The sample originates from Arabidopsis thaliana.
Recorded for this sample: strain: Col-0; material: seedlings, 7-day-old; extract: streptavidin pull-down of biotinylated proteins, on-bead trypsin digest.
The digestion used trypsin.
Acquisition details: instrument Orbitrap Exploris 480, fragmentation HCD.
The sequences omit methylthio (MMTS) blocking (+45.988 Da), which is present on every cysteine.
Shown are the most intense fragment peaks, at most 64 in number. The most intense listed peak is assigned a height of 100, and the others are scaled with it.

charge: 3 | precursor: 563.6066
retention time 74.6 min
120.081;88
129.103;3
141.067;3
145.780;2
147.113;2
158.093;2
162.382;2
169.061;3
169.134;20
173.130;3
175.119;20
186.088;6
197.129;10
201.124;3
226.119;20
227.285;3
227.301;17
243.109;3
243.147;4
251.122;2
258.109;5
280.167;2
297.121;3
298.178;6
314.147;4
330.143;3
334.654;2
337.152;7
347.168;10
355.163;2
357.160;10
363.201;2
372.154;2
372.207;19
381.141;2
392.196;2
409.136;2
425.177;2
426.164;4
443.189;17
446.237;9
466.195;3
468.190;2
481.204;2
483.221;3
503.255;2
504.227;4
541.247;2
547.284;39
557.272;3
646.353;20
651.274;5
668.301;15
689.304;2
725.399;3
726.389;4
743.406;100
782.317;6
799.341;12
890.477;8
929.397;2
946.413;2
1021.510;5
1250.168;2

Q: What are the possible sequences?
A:
1. ANQEPQMFPVTVGDR (0.99)

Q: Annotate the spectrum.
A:
mz,ion
175.12,y1
347.17,y3
446.24,y4
547.28,y5
646.35,y6
743.41,y7
372.21,y7²⁺
890.48,y8
1021.51,y9
186.09,b2
314.15,b3
443.19,b4
668.30,b6
799.34,b7
946.41,b8
330.14,y3-NH3
725.40,y7-H2O
363.20,y7-H2O²⁺
169.06,b2-NH3
297.12,b3-NH3
425.18,b4-H2O
426.16,b4-NH3
651.27,b6-NH3
782.32,b7-NH3
158.09,a2
169.13,int(PV-CO)
173.13,int(VT-CO)
197.13,int(PV)
201.12,int(VT)
226.12,int(PQ)
243.11,int(NQ)
258.11,int(QE)
280.17,int(PVT-H2O)
298.18,int(PVT)
337.15,int(QEP-H2O)
355.16,int(QEP)
357.16,int(PQM)
372.15,int(NQE)
483.22,int(QEPQ)
504.23,int(PQMF)
120.08,imm F